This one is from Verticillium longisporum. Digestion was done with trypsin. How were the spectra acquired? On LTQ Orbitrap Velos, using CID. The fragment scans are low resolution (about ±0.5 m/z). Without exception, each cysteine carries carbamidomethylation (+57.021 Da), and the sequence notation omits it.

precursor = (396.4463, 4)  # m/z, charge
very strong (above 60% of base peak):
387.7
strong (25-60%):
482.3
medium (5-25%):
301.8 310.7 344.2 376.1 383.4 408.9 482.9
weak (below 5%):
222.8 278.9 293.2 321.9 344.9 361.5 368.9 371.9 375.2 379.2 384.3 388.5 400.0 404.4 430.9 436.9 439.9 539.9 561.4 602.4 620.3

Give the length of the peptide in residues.
12 residues long.

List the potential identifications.
KQM(ox)TDFENELRR - firm

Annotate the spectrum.
y3(2+) = 222.8; b5-H2O(2+) = 301.8; b5(2+) = 310.7; y5(2+) = 344.2; b6-H2O(2+) = 375.2; a3 = 376.1; y6(2+) = 408.9; b7-H2O(2+) = 439.9; y7(2+) = 482.3; y8(2+) = 539.9

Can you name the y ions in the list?
y3, y5, y6, y7 and y8.

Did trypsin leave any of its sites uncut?
2, on the C-terminal side of K1 and R11.